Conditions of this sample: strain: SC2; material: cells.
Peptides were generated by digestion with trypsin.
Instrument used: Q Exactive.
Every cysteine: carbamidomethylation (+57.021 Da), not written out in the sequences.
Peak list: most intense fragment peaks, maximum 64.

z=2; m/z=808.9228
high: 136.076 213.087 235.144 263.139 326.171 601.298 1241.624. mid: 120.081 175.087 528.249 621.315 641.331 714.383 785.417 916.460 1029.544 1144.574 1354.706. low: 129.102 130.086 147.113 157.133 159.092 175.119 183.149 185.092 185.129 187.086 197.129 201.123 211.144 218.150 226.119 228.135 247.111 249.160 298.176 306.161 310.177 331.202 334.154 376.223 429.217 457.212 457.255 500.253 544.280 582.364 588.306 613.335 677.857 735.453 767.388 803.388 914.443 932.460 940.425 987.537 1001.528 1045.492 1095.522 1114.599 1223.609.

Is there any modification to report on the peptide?
Negative.

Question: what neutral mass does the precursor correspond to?
It is 1615.831 Da, since (m/z − 1.00728) × 2 gives that value.

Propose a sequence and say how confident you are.
VYIPDIMAIGSFYK
Assignment confidence: 0.99

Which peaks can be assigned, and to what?
147.113 [y1]; 310.177 [y2]; 544.280 [y4]; 601.298 [y5]; 714.383 [y6]; 785.417 [y7]; 916.460 [y8]; 1029.544 [y9]; 1144.574 [y10]; 1241.624 [y11]; 621.315 [y11 2+]; 1354.706 [y12]; 677.857 [y12 2+]; 263.139 [b2]; 376.223 [b3]; 588.306 [b5]; 129.102 [y1-H2O]; 130.086 [y1-NH3]; 1223.609 [y11-H2O]; 235.144 [a2]; 157.133 [AI-CO internal]; 183.149 [IP-CO internal]; 185.092 [PD-CO internal]; 185.129 [AI internal]; 211.144 [IP internal]; 213.087 [PD internal]; 326.171 [IPD internal]; 457.212 [PDIM internal]; 528.249 [PDIMA internal]; 641.331 [PDIMAI internal]; 120.081 [immonium F]; 136.076 [immonium Y]